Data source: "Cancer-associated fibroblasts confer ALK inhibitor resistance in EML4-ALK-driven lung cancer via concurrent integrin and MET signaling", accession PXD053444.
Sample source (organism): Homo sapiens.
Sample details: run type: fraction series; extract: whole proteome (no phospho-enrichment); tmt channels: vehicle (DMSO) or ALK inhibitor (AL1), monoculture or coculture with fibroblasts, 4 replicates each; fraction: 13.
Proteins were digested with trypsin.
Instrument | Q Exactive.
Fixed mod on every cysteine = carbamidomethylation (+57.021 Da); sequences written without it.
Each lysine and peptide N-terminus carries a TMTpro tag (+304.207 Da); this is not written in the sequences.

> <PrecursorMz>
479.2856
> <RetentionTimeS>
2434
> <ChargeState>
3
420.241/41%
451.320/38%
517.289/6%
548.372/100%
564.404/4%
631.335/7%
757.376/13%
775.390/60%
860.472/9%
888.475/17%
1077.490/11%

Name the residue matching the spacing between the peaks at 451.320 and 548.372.
gap=97.052; residue=proline (P); residue mass=97.053

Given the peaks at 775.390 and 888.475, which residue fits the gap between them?
The gap amounts to 113.085; the matching residue is leucine or isoleucine (L/I) at residue mass 113.084.

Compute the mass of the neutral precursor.
1434.835 Da [(m/z − 1.00728) × 3].

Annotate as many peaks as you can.
548.372 is y_2+, 775.390 is b_5+, 420.241 is b_1+, 451.320 is y_1+, 888.475 is b_6+, 757.376 is b_5-H2O+, 631.335 is b_3+, 517.289 is b_2+

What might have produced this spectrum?
DPNSGLPK
Estimated probability: 99%

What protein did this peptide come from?
Drebrin-like protein (DBNL, Q9UJU6), residues 71 to 78.